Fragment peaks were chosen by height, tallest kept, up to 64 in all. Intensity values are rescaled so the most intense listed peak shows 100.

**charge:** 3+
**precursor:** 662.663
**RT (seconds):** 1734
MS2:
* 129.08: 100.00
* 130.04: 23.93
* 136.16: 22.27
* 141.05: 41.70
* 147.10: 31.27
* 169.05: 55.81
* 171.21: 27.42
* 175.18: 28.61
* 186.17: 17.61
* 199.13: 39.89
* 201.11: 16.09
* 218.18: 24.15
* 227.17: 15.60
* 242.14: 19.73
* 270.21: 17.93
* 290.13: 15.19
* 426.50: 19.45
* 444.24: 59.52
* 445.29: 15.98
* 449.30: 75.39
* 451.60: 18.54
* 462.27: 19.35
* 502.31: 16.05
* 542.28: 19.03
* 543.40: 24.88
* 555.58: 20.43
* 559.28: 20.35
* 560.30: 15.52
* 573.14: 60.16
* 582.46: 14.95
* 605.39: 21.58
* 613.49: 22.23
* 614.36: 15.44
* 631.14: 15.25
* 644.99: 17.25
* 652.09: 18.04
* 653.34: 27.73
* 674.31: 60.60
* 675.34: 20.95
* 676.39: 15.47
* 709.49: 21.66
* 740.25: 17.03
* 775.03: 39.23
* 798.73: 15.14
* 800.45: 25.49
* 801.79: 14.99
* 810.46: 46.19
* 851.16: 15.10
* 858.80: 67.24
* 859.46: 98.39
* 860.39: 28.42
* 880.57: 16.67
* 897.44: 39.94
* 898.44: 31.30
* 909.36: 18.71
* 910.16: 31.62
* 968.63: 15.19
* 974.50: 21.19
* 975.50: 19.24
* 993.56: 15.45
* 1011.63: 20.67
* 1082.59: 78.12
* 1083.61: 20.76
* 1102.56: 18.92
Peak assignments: y1 +R 175.18; y3 +TW 462.27; y5 +PD 674.31; y7 +GK 859.46; y8 +D 974.50; y9 +K 1102.56; y11^2 +SL 652.09; y12^2 +D 709.49; y13^2 +M 775.03; y14^2 +A 810.46; y15^2 +P 858.80; y15^3 573.14; y16^2 +T 909.36; b2 +AP 169.05; b3 +T 270.21; y4-H2O 559.28; b17-H2O^2 897.44; a2 141.05; a3 242.14; y5 M+1 675.34; y7 M+1 860.39
Putative peptide: APTPAMDSLKDGKPDTWR [very high]
Mods: none
Molecular formula: C86H136N24O28S
Calculated monoisotopic mass: 1984.9677 Da
Measured neutral mass: 1984.967 Da
Order not fixed by the main ion series: A1-P2, S8-L9, G12-K13, P14-D15, T16-W17

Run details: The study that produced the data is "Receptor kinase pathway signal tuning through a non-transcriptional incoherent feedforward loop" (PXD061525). Source organism: Arabidopsis thaliana. Experimental condition: treatment: mock; material: seedlings; time: 2 h treatment; extract: anti-GFP immunoprecipitate, MAKR5 gel band 60-100 kDa. Digestion protease: trypsin. The spectra were recorded on Orbitrap Fusion. Low-resolution MS/MS; allow 0.5 m/z on fragment masses.